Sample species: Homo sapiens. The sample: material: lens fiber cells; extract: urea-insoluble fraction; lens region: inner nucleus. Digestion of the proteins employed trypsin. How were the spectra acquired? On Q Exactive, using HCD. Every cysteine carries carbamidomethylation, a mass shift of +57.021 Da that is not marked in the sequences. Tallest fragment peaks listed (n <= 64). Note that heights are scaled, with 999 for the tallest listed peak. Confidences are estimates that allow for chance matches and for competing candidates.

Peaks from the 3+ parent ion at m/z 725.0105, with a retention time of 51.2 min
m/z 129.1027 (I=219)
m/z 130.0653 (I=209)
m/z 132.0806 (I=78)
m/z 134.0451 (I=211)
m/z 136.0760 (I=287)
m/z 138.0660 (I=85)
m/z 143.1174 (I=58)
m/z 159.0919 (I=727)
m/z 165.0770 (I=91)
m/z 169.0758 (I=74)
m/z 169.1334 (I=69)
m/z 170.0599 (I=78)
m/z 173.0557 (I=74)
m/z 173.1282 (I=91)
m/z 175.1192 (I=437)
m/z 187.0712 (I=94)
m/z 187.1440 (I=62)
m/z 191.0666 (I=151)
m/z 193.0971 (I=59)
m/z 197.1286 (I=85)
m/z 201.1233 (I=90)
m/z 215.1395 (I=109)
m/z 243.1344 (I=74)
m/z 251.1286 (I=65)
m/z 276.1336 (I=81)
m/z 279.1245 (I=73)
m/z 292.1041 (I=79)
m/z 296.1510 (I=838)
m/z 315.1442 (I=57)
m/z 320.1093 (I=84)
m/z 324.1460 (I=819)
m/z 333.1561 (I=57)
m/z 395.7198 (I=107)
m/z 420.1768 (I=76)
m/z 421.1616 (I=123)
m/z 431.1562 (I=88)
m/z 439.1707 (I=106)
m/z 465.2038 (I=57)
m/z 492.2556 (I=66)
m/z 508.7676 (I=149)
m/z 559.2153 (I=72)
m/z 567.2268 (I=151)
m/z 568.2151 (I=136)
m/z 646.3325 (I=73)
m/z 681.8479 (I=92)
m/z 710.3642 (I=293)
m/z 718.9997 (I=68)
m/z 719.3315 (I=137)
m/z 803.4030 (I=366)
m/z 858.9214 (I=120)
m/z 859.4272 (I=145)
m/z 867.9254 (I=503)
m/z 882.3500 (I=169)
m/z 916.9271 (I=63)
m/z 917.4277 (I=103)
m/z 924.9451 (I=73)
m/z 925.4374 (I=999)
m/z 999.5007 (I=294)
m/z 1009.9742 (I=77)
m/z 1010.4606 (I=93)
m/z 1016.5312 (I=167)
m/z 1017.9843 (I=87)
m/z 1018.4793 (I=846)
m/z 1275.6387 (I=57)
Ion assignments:
* 175.1192 = y1
* 395.7198 = y6++
* 1016.5312 = y8
* 508.7676 = y8++
* 646.3325 = y10++
* 681.8479 = y11++
* 710.3642 = y12++
* 803.4030 = y13++
* 867.9254 = y14++
* 925.4374 = y15++
* 1018.4793 = y16++
* 324.1460 = b2
* 439.1707 = b3
* 568.2151 = b4
* 882.3500 = b7
* 999.5007 = y8-NH3
* 858.9214 = y14-H2O++
* 916.9271 = y15-NH3++
* 1009.9742 = y16-NH3++
* 421.1616 = b3-H2O
* 296.1510 = a2
* 718.9997 = prec-H2O+++
* 719.3315 = prec-NH3+++
* 173.1282 = int(SL-CO)
* 201.1233 = int(SL)
* 276.1336 = int(FQ)
* 315.1442 = int(WGA)
* 431.1562 = int(WN(deam)E)
* 159.0919 = Imm-W
* 859.4272 = y14-H2O++ isotope
* 917.4277 = y15-NH3++ isotope
Peptide: HWN(deam)EWGAFQPQ(deam)MQSLRR (75%); else HWN(deam)EWGAFQPQMQ(deam)SLRR (25%)
The doubt is over which residue is modified.
From protein: Beta-crystallin B1 (CRYBB1, P53674) | Location: 215-231 | Observed mass: 2172.010 Da